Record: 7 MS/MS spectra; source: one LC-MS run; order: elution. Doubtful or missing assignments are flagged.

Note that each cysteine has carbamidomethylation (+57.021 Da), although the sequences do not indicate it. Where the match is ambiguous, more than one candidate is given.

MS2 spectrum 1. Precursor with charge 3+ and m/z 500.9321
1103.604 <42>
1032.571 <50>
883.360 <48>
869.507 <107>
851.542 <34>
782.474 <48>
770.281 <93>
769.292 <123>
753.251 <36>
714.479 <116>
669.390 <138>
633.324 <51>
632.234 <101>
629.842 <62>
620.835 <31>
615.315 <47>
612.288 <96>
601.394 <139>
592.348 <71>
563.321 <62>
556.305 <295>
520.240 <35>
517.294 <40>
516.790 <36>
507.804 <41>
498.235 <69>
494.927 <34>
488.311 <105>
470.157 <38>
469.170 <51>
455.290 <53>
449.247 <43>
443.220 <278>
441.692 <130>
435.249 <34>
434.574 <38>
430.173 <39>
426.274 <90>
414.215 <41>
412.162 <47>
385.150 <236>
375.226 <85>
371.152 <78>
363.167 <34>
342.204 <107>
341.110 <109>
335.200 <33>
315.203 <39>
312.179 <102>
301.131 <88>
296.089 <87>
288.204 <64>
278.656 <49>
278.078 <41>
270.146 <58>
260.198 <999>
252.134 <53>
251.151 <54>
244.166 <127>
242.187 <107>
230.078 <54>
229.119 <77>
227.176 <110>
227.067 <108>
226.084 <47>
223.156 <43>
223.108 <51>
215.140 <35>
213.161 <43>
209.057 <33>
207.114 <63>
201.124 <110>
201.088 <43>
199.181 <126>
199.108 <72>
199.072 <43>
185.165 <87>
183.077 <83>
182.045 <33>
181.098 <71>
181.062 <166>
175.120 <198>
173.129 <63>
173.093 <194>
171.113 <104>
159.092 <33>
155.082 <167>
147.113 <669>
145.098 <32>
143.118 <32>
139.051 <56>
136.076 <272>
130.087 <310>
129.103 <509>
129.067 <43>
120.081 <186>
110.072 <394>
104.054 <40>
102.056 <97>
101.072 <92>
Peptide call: QNN(+0.98)EYHILLDIK
Assignment confidence: 50%
Other contenders: QN(+0.98)NEYHILLDIK (45%)
The peaks do not settle the modification site.
Organism: Homo sapiens
Fragment ions for the leading candidate: 147.113 = y1+ +K, 260.198 = y2+ +I, 375.226 = y3+ +D, 488.311 = y4+ +L, 601.394 = y5+ +L, 714.479 = y6+ +I, 851.542 = y7+ +H, 426.274 = y7++, 507.804 = y8++ +Y, 629.842 = y10++ +N(+0.98)E, 129.103 = y1-H2O+, 130.087 = y1-NH3+, 242.187 = y2-H2O+, 563.321 = y9-H2O++, 620.835 = y10-H2O++, 226.084 = b2-NH3+, 341.110 = b3-NH3+, 469.170 = b4-H2O+, 470.157 = b4-NH3+, 632.234 = b5-H2O+, 769.292 = b6-H2O+, 770.281 = b6-NH3+, 385.150 = b6-H2O++, 883.360 = b7-NH3+, 441.692 = b7-H2O++, 498.235 = b8-H2O++, 612.288 = b10-H2O++, 101.072 = a1+, 494.927 = precursor-H2O+++, 199.181 = internal-IL-CO, 201.124 = internal-LD-CO, 223.156 = internal-HI-CO, 227.176 = internal-IL, 229.119 = internal-LD, 230.078 = internal-NN(+0.98), 251.151 = internal-HI, 301.131 = internal-YH, 342.204 = internal-LLD, 412.162 = internal-EYH-H2O, 414.215 = internal-YHI, 430.173 = internal-EYH, 455.290 = internal-ILLD, 102.056 = imm. E, 110.072 = imm. H, 136.076 = imm. Y

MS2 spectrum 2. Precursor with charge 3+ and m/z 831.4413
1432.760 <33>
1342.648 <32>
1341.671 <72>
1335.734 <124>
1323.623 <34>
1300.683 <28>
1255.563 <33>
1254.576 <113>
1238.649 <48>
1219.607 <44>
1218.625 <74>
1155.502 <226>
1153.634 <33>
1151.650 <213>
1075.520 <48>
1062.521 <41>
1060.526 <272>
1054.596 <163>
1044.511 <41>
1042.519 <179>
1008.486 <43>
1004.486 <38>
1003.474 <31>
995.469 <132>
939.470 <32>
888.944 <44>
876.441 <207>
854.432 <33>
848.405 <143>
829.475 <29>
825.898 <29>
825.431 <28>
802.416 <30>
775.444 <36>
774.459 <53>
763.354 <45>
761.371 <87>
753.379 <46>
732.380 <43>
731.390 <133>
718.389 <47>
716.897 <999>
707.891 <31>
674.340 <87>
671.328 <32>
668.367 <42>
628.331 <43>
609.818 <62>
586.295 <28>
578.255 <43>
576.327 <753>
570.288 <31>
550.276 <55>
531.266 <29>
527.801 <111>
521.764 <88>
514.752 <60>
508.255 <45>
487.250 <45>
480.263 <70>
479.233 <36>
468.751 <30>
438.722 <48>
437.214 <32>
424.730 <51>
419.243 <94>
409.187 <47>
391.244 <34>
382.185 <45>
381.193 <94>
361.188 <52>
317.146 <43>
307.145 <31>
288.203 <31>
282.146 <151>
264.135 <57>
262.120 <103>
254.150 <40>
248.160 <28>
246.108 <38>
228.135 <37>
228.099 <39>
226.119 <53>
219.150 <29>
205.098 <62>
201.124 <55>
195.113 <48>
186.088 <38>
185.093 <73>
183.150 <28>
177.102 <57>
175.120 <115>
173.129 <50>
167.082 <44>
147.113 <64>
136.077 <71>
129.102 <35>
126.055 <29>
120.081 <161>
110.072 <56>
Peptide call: PAIHPSCLPSPPSPPQEEIGLIR
Assignment confidence: 99%
Other contenders: none in contention
Mods: only the fixed ones; Chemical formula: C111H178N30O33S; Theoretical neutral mass: 2491.2893 Da; Organism: Homo sapiens
Fragment ions: 175.120 = y1+ +R, 288.203 = y2+ +I, 829.475 = y7+, 1054.596 = y9+ +PQ, 527.801 = y9++, 1151.650 = y10+ +P, 576.327 = y10++, 1238.649 = y11+ +S, 1335.734 = y12+ +P, 668.367 = y12++, 1432.760 = y13+ +P, 716.897 = y13++, 419.243 = b4+, 763.354 = b7+ +PSC, 382.185 = b7++, 876.441 = b8+ +L, 438.722 = b8++, 487.250 = b9++ +P, 1060.526 = b10+ +S, 1341.671 = b13+ +PPS, 671.328 = b13++, 707.891 = y13-H2O++, 1042.519 = b10-H2O+, 521.764 = b10-H2O++, 570.288 = b11-H2O++, 391.244 = a4+, 825.431 = precursor-H2O+++, 167.082 = internal-PS-H2O, 185.093 = internal-PS, 195.113 = internal-PP, 226.119 = internal-PQ, 264.135 = internal-PSP-H2O, 282.146 = internal-PSP, 110.072 = imm. H

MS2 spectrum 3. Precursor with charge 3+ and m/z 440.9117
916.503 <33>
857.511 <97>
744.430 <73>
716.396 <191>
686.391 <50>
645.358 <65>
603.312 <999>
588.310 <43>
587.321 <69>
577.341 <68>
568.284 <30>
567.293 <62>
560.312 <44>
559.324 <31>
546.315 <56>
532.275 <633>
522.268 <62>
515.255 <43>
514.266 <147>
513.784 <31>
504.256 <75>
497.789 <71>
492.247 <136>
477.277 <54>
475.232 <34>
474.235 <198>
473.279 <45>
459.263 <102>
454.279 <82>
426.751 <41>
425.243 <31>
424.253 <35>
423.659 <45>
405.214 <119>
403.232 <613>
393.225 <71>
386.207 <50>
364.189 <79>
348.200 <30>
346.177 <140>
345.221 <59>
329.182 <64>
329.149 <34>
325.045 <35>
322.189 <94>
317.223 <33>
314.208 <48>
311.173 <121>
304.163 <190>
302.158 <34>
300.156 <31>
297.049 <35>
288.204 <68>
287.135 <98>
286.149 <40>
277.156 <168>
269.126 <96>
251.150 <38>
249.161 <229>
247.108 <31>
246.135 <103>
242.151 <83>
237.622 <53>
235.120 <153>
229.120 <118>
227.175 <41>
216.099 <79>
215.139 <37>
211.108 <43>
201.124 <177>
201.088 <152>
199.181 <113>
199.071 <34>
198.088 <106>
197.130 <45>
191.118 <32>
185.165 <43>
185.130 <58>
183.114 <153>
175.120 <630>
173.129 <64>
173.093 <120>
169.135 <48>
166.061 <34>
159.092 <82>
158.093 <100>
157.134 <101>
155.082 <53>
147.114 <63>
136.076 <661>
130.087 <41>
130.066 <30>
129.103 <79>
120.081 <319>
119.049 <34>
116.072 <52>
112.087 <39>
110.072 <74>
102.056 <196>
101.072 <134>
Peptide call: YLQSLLAEVER
Assignment confidence: 99%
Other contenders: none in contention
Mods: none; Chemical formula: C59H97N15O19; Theoretical neutral mass: 1319.7085 Da; Organism: Homo sapiens
Fragment ions: 175.120 = y1+ +R, 304.163 = y2+ +E, 403.232 = y3+ +V, 532.275 = y4+ +E, 603.312 = y5+ +A, 302.158 = y5++, 716.396 = y6+ +L, 277.156 = b2+ +YL, 405.214 = b3+ +Q, 492.247 = b4+ +S, 158.093 = y1-NH3+, 286.149 = y2-H2O+, 287.135 = y2-NH3+, 386.207 = y3-NH3+, 514.266 = y4-H2O+, 513.784 = y9-H2O++, 474.235 = b4-H2O+, 587.321 = b5-H2O+, 588.310 = b5-NH3+, 249.161 = a2+, 157.134 = internal-LA-CO, 173.093 = internal-AE-CO, 173.129 = internal-SL-CO, 183.114 = internal-SL-H2O, 185.130 = internal-LA, 198.088 = internal-QS-H2O, 199.181 = internal-LL-CO, 201.088 = internal-AE, 201.124 = internal-SL, 211.108 = internal-EV-H2O, 216.099 = internal-QS, 227.175 = internal-LL, 229.120 = internal-EV, 242.151 = internal-LQ, 300.156 = internal-AEV, 311.173 = internal-LQS-H2O, 314.208 = internal-SLL, 329.182 = internal-LQS, 101.072 = imm. Q, 102.056 = imm. E, 112.087 = imm. R-NH3, 136.076 = imm. Y

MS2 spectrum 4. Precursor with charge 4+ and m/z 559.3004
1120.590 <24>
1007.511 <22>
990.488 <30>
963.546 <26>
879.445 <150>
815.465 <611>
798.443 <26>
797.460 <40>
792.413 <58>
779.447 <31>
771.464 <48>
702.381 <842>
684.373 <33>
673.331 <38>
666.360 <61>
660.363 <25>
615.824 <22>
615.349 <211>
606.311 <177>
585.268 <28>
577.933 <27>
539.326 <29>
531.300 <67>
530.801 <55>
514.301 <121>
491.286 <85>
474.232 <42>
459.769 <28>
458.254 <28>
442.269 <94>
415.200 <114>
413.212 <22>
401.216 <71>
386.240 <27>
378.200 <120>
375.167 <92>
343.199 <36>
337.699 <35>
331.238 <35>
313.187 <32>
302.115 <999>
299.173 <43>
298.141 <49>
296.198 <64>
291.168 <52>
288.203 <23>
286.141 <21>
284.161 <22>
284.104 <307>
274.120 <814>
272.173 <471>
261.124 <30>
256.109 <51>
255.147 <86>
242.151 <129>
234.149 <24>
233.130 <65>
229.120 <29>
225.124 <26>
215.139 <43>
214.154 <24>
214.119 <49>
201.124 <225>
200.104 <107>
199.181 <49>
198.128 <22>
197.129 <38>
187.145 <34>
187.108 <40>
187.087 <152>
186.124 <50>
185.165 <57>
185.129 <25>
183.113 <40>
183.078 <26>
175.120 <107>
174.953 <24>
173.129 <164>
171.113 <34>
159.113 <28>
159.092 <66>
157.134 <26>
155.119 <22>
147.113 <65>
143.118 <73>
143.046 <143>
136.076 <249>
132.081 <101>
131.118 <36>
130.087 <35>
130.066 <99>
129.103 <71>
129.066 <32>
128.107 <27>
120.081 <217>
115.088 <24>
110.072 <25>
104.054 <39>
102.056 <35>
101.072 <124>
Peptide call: VTLQPYNVAQLQSSVDLSGSK
Assignment confidence: 99%
Other contenders: none in contention
Mods: none; Chemical formula: C97H160N26O34; Theoretical neutral mass: 2233.1590 Da; Organism: Homo sapiens
Fragment ions: 147.113 = y1+ +K, 234.149 = y2+ +S, 291.168 = y3+ +G, 378.200 = y4+ +S, 491.286 = y5+ +L, 606.311 = y6+ +D, 792.413 = y8+ +SV, 879.445 = y9+ +S, 1007.511 = y10+ +Q, 1120.590 = y11+ +L, 201.124 = b2+ +VT, 442.269 = b4+ +LQ, 539.326 = b5+ +P, 702.381 = b6+ +Y, 129.103 = y1-H2O+, 130.087 = y1-NH3+, 615.824 = y12-H2O++, 183.113 = b2-H2O+, 296.198 = b3-H2O+, 684.373 = b6-H2O+, 173.129 = a2+, 299.173 = internal-VAQ, 313.187 = internal-AQL, 343.199 = internal-TLQ, 375.167 = internal-PYN, 673.331 = internal-PYNVAQ, 101.072 = imm. Q, 136.076 = imm. Y

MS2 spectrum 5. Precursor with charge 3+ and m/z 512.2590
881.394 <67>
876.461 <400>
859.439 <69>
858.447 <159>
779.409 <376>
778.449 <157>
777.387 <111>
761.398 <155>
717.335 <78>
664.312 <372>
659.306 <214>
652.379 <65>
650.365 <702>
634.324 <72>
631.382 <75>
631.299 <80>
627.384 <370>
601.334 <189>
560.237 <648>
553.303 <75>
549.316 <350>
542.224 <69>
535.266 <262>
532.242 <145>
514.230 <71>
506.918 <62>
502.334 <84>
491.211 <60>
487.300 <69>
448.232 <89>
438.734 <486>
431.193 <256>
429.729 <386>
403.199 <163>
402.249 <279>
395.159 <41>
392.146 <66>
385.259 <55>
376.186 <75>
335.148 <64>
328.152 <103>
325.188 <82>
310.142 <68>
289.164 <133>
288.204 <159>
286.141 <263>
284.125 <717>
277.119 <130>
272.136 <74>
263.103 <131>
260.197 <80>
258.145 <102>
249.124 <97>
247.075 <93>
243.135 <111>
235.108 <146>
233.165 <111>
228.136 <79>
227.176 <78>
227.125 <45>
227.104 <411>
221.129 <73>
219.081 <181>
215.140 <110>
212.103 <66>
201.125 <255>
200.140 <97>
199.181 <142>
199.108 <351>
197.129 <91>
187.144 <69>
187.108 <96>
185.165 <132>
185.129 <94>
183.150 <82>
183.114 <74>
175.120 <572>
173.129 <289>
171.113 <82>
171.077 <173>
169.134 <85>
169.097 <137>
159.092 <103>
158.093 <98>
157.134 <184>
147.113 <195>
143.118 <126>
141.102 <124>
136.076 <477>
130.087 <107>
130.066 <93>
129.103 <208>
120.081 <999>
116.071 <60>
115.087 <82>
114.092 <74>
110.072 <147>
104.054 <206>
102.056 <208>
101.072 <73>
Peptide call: PADFEVPETFLNR
Assignment confidence: 99%
Other contenders: none in contention
Mods: none; Chemical formula: C70H103N17O22; Theoretical neutral mass: 1533.7464 Da; Organism: Homo sapiens
Fragment ions: 175.120 = y1+ +R, 289.164 = y2+ +N, 402.249 = y3+ +L, 549.316 = y4+ +F, 650.365 = y5+ +T, 779.409 = y6+ +E, 876.461 = y7+ +P, 438.734 = y7++, 169.097 = b2+ +PA, 284.125 = b3+ +D, 431.193 = b4+ +F, 560.237 = b5+ +E, 659.306 = b6+ +V, 158.093 = y1-NH3+, 272.136 = y2-NH3+, 761.398 = y6-H2O+, 858.447 = y7-H2O+, 859.439 = y7-NH3+, 429.729 = y7-H2O++, 542.224 = b5-H2O+, 141.102 = a2+, 403.199 = a4+, 532.242 = a5+, 169.134 = internal-VP-CO, 197.129 = internal-VP, 199.108 = internal-PE-CO, 200.140 = internal-LN-CO, 221.129 = internal-TF-CO, 227.104 = internal-PE, 228.136 = internal-LN, 235.108 = internal-DF-CO, 249.124 = internal-TF, 263.103 = internal-DF, 277.119 = internal-FE, 310.142 = internal-PET-H2O, 328.152 = internal-PET, 376.186 = internal-FEV, 392.146 = internal-DFE, 102.056 = imm. E, 120.081 = imm. F

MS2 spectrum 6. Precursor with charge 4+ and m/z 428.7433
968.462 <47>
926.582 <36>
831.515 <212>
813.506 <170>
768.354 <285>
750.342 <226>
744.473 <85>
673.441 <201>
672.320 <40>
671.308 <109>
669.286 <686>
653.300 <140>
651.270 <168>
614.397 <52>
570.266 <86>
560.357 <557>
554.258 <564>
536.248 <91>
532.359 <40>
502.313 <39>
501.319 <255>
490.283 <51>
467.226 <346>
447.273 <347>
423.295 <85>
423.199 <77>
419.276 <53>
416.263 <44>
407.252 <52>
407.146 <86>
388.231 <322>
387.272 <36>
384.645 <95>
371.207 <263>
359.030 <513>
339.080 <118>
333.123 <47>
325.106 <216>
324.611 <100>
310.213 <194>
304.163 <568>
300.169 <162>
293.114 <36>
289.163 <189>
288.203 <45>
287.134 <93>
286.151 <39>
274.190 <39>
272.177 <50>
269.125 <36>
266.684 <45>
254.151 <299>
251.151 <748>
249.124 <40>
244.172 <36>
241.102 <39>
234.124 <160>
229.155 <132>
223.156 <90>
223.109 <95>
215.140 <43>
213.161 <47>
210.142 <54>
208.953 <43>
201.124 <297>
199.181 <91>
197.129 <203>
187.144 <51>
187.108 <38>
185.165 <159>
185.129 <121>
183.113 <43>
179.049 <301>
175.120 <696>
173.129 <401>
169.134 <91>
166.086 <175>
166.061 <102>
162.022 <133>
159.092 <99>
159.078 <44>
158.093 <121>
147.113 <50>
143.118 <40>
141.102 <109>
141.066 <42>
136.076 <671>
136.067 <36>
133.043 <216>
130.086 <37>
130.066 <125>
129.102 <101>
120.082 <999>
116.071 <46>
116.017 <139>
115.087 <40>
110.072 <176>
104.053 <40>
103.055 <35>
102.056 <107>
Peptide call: LHPVILASIVDSYER
Assignment confidence: 99%
Other contenders: none in contention
Mods: none; Chemical formula: C78H126N20O23; Theoretical neutral mass: 1710.9305 Da; Organism: Homo sapiens
Fragment ions: 175.120 = y1+ +R, 304.163 = y2+ +E, 467.226 = y3+ +Y, 554.258 = y4+ +S, 669.286 = y5+ +D, 768.354 = y6+ +V, 251.151 = b2+ +LH, 447.273 = b4+ +PV, 560.357 = b5+ +I, 673.441 = b6+ +L, 744.473 = b7+ +A, 831.515 = b8+ +S, 416.263 = b8++, 158.093 = y1-NH3+, 286.151 = y2-H2O+, 287.134 = y2-NH3+, 536.248 = y4-H2O+, 651.270 = y5-H2O+, 750.342 = y6-H2O+, 813.506 = b8-H2O+, 407.252 = b8-H2O++, 926.582 = b9-H2O+, 223.156 = a2+, 419.276 = a4+, 532.359 = a5+, 141.066 = internal-AS-H2O, 159.078 = internal-AS, 169.134 = internal-PV-CO, 173.129 = internal-SI-CO, 183.113 = internal-SI-H2O, 185.129 = internal-LA, 185.165 = internal-VI-CO, 197.129 = internal-PV, 201.124 = internal-SI, 213.161 = internal-VI, 293.114 = internal-YE, 310.213 = internal-PVI, 423.295 = internal-PVIL, 102.056 = imm. E, 110.072 = imm. H, 136.076 = imm. Y

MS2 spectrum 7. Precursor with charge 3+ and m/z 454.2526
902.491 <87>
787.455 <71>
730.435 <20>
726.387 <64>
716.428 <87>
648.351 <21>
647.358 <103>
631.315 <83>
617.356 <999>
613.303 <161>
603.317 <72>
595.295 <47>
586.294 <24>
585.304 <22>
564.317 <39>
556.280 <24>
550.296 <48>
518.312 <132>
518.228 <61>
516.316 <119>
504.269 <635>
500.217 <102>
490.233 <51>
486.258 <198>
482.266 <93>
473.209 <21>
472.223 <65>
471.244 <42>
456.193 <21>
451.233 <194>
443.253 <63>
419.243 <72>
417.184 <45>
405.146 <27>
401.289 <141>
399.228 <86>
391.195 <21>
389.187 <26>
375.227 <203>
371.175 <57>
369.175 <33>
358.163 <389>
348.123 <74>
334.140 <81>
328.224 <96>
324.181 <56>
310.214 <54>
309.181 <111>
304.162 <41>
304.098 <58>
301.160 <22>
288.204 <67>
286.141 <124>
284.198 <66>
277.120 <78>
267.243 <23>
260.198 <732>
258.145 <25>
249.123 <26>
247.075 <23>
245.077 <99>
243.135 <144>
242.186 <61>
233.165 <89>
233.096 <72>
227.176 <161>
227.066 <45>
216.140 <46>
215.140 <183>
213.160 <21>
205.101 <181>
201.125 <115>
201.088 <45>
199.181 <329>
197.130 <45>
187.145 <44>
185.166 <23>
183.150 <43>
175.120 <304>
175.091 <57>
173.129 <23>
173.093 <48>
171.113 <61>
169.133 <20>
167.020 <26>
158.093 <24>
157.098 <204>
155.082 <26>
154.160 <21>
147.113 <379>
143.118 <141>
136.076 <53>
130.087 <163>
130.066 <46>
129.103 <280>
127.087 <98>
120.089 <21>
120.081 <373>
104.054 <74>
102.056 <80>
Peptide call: ILTMDGLIEDIK
Assignment confidence: 99%
Other contenders: none in contention
Mods: none; Chemical formula: C60H105N13O20S; Theoretical neutral mass: 1359.7320 Da; Organism: Homo sapiens
Fragment ions: 147.113 = y1+ +K, 260.198 = y2+ +I, 375.227 = y3+ +D, 504.269 = y4+ +E, 617.356 = y5+ +I, 309.181 = y5++, 730.435 = y6+ +L, 787.455 = y7+ +G, 902.491 = y8+ +D, 227.176 = b2+ +IL, 328.224 = b3+ +T, 631.315 = b6+ +MDG, 129.103 = y1-H2O+, 130.087 = y1-NH3+, 242.186 = y2-H2O+, 486.258 = y4-H2O+, 310.214 = b3-H2O+, 556.280 = b5-H2O+, 613.303 = b6-H2O+, 726.387 = b7-H2O+, 199.181 = a2+, 603.317 = a6+, 143.118 = internal-GL-CO, 171.113 = internal-GL, 187.145 = internal-LT-CO, 197.130 = internal-LT-H2O, 205.101 = internal-TM-CO, 215.140 = internal-LT, 227.066 = internal-ED-H2O, 233.096 = internal-TM, 243.135 = internal-IE, 245.077 = internal-ED, 247.075 = internal-MD, 284.198 = internal-GLI, 286.141 = internal-DGL, 304.098 = internal-MDG, 348.123 = internal-TMD, 358.163 = internal-IED, 399.228 = internal-DGLI, 405.146 = internal-TMDG, 417.184 = internal-MDGL, 471.244 = internal-LIED, 102.056 = imm. E, 104.054 = imm. M

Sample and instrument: Biological source: Homo sapiens. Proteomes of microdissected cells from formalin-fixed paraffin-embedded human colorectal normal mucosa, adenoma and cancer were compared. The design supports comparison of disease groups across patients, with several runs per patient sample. Sample conditions: material: colorectal tissue, microdissected cells (FFPE); clinical group: cancer. The proteins underwent trypsin digestion. Which fragmentation method? HCD.